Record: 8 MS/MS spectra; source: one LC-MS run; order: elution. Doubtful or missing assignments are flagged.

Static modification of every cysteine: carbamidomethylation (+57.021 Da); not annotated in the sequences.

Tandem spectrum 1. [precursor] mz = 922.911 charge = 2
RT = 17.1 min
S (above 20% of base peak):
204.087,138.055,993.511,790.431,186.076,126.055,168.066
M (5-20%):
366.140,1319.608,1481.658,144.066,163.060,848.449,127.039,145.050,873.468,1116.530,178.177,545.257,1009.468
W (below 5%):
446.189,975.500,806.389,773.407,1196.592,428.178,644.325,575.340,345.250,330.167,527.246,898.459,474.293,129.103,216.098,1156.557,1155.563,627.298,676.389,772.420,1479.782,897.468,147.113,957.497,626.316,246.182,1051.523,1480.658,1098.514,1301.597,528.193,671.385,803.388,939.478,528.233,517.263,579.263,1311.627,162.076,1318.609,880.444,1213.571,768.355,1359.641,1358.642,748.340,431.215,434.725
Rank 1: NTTEVVK carrying about 1054 Da of N-glycan of unsettled composition
Confidence: 90%
Annotation:
147.113 y(1)
246.182 y(2)
345.250 y(3)
474.293 y(4)
575.340 y(5)
676.389 y(6)
216.098 b(2)
446.189 b(4)
545.257 b(5)
644.325 b(6)
129.103 y(1)-H2O
428.178 b(4)-H2O
527.246 b(5)-H2O
528.233 b(5)-NH3
626.316 b(6)-H2O
627.298 b(6)-NH3
517.263 a(5)
138.055 HexNAc fragment oxonium
144.066 HexNAc fragment oxonium
168.066 HexNAc-2H2O oxonium
186.076 HexNAc-H2O oxonium
204.087 HexNAc oxonium
366.140 HexHexNAc oxonium
528.193 Hex2HexNAc oxonium
790.431 Y0
993.511 Y1
1196.592 Y2
1358.642 Y3
330.167 internal TEV
431.215 internal TTEV
1359.641 Y3 M+1

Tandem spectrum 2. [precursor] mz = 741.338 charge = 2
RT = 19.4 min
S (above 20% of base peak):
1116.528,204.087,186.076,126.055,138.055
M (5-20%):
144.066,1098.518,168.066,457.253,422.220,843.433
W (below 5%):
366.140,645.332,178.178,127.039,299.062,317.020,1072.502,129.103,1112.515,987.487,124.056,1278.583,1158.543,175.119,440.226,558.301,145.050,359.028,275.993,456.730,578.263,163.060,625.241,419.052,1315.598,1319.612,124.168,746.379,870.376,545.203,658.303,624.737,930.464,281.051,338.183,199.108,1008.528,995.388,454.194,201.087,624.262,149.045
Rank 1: EGSPTSTPGGAR and O-linked sugar of composition HexNAc1Hex1 (+365.132 Da), position not fixed by the fragments
Confidence: 90%
Annotation:
175.119 y(1)
457.253 y(5)
558.301 y(6)
645.332 y(7)
746.379 y(8)
843.433 y(9)
422.220 y(9)^2+
930.464 y(10)
987.487 y(11)
440.226 y(5)-NH3
456.730 y(10)-H2O^2+
454.194 b(5)-H2O
138.055 HexNAc fragment oxonium
144.066 HexNAc fragment oxonium
168.066 HexNAc-2H2O oxonium
186.076 HexNAc-H2O oxonium
204.087 HexNAc oxonium
366.140 HexHexNAc oxonium
1116.528 Y0
1319.612 Y1
199.108 internal PT

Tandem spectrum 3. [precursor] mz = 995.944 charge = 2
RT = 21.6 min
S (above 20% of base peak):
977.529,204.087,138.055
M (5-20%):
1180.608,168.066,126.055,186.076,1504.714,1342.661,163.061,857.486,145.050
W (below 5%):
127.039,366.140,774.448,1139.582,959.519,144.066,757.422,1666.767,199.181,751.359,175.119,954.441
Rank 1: unassigned

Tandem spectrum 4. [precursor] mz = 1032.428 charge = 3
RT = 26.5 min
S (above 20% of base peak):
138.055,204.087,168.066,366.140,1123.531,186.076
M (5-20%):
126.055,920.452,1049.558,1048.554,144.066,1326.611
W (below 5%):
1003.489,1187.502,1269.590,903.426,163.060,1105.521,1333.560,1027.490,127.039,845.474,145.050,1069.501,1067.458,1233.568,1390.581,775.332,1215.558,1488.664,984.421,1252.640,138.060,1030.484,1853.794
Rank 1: no reliable match

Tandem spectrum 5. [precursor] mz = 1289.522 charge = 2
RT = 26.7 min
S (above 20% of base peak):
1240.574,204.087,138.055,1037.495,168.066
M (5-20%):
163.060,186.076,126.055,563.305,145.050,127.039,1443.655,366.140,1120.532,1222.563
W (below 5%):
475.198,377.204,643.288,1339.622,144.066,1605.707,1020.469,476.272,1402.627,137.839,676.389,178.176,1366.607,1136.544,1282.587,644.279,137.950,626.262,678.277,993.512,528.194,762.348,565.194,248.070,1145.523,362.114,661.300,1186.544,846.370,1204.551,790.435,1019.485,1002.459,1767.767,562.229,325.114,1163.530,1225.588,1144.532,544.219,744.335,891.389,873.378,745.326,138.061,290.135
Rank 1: SCN(+1540.53)ISVTEK
Confidence: 90%
Monoisotopic mass: 2577.0144 Da
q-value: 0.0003
Annotation:
377.204 y(3)
476.272 y(4)
563.305 y(5)
676.389 y(6)
790.435 y(7)
248.070 b(2)
362.114 b(3)
475.198 b(4)
562.229 b(5)
661.300 b(6)
762.348 b(7)
891.389 b(8)
544.219 b(5)-H2O
643.288 b(6)-H2O
644.279 b(6)-NH3
744.335 b(7)-H2O
745.326 b(7)-NH3
873.378 b(8)-H2O
138.055 HexNAc fragment oxonium
144.066 HexNAc fragment oxonium
168.066 HexNAc-2H2O oxonium
186.076 HexNAc-H2O oxonium
204.087 HexNAc oxonium
366.140 HexHexNAc oxonium
528.194 Hex2HexNAc oxonium
1037.495 Y0
1240.574 Y1
1443.655 Y2
1605.707 Y3
1767.767 Y4

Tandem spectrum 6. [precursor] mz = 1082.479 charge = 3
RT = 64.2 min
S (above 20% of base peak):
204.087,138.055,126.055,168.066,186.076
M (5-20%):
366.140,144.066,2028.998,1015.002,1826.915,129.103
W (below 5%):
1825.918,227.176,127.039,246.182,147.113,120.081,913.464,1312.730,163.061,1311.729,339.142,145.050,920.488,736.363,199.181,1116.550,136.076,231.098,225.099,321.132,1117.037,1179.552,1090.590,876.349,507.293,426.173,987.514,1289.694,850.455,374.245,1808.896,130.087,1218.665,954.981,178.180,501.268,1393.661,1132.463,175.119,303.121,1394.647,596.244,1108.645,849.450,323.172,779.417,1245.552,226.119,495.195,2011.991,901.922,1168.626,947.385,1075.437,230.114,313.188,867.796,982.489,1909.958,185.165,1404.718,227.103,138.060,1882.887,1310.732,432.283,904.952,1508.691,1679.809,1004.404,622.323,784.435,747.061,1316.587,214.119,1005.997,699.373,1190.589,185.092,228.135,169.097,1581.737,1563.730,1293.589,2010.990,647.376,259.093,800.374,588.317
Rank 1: LLFFDNYEHN(+1419.50)TSVVK
Confidence: 90%
Monoisotopic mass: 3244.4069 Da
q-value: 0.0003
Annotation:
147.113 y(1)
246.182 y(2)
432.283 y(4)
647.376 y(6)
784.435 y(7)
913.464 y(8)
1190.589 y(10)
800.374 y(13)^2+
227.176 b(2)
374.245 b(3)
1179.552 b(9)
1293.589 b(10)
1394.647 b(11)
1679.809 b(14)
129.103 y(1)-H2O
130.087 y(1)-NH3
1581.737 y(13)-H2O
1563.730 b(13)-NH3
199.181 a(2)
138.055 HexNAc fragment oxonium
144.066 HexNAc fragment oxonium
168.066 HexNAc-2H2O oxonium
186.076 HexNAc-H2O oxonium
204.087 HexNAc oxonium
366.140 HexHexNAc oxonium
1015.002 Y1^2+
1116.550 Y2^2+
1825.918 Y0
2028.998 Y1
120.081 imm. F
136.076 imm. Y
1826.915 Y0 M+1

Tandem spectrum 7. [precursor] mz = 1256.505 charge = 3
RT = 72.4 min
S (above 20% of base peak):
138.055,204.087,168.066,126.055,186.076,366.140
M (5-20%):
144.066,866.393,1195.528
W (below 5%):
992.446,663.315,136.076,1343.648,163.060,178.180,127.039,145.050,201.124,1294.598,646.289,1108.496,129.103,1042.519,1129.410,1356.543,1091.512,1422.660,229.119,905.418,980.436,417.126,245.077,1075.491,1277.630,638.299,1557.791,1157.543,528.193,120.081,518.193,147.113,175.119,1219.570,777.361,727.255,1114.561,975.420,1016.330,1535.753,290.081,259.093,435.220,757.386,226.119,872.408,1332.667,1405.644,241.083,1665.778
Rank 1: unassigned

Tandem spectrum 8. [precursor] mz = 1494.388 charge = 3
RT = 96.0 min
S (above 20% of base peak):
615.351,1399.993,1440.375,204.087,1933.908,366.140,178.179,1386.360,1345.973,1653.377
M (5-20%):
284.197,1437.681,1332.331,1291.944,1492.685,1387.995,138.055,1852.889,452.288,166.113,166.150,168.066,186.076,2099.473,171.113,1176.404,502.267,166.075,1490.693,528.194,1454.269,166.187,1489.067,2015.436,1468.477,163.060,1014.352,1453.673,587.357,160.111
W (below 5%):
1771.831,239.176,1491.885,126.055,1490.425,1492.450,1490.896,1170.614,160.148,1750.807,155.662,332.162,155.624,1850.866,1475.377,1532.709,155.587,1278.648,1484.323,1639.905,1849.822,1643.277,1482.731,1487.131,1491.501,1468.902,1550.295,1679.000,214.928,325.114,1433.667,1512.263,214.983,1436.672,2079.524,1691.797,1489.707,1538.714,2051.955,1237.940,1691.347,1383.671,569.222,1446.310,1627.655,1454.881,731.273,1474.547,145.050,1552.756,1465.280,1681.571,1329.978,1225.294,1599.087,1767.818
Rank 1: unknown

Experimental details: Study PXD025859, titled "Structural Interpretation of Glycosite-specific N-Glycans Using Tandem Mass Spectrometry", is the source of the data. Digested with trypsin. Acquisition details: instrument Orbitrap Fusion Lumos, fragmentation HCD.